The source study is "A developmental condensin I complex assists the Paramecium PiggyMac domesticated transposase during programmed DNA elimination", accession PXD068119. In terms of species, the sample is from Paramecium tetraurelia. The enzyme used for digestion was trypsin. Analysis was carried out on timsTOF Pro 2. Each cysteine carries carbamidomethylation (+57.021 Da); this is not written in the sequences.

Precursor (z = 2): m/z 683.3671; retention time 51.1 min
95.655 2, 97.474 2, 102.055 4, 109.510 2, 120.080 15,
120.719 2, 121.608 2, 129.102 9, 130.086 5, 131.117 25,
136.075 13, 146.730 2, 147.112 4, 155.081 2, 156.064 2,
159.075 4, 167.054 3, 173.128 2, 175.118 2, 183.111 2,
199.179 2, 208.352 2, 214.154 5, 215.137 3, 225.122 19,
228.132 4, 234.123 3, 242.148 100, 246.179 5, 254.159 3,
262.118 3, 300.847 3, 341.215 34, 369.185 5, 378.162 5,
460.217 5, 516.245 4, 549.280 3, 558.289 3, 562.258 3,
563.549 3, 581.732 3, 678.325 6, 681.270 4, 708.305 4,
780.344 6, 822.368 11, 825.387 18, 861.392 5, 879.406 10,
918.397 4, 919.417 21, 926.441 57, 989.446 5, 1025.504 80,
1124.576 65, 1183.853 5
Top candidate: IQVVTFESTDVK
Confidence in the match: 0.99
PTMs: none | Calculated monoisotopic mass: 1364.7187 Da | Precursor error: +0.7 ppm | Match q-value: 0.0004 | Order not fixed by the main ion series: I1-Q2, S8-D10
Fragment annotation:
- 102.055: imm E
- 120.080: imm F
- 129.102: y1-H2O
- 130.086: y1-NH3
- 147.112: y1
- 214.154: a2
- 225.122: b2-NH3
- 228.132: internal QV
- 242.148: b2
- 246.179: y2
- 341.215: b3
- 378.162: internal TFE
- 549.280: y5
- 678.325: y6
- 825.387: y7
- 926.441: y8
- 1025.504: y9
- 1124.576: y10